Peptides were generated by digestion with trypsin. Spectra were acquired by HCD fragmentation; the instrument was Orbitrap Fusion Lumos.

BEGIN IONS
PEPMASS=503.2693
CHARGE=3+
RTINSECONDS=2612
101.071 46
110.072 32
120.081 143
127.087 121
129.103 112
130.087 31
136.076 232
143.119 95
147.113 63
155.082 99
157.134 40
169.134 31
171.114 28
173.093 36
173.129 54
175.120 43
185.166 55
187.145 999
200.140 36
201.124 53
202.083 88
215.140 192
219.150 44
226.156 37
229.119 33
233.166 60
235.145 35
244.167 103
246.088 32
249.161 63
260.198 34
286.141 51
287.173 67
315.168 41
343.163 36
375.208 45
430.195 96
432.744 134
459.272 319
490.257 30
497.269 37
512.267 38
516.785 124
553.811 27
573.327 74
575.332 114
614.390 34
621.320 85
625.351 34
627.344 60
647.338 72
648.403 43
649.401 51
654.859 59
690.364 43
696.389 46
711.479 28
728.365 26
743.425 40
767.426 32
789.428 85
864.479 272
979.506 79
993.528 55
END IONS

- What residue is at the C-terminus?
  That is lysine (K).

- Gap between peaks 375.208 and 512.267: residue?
  The separation is 137.059, consistent with histidine (H) at residue mass 137.059.

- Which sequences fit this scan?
  TLSGGLDPAALHMPK (confidence 99%)

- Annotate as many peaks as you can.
  147.11 (y1); 244.17 (y2); 375.21 (y3); 512.27 (y4); 625.35 (y5); 696.39 (y6); 767.43 (y7); 864.48 (y8); 432.74 (y8^2); 979.51 (y9); 490.26 (y9^2); 647.34 (y13^2); 215.14 (b2); 129.10 (y1-18); 130.09 (y1-17); 226.16 (y2-18); 187.15 (a2); 497.27 (precursor-18^3); 143.12 (internal GL-28); 171.11 (internal GL); 173.13 (internal LS-28); 201.12 (internal LS); 202.08 (internal SGG); 229.12 (internal LD); 286.14 (internal GLD); 315.17 (internal LSGG); 343.16 (internal GGLD); 621.32 (internal PAALHM); 110.07 (imm. H)

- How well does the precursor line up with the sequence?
  Calculated m/z: 503.2694; error: -0.3 ppm.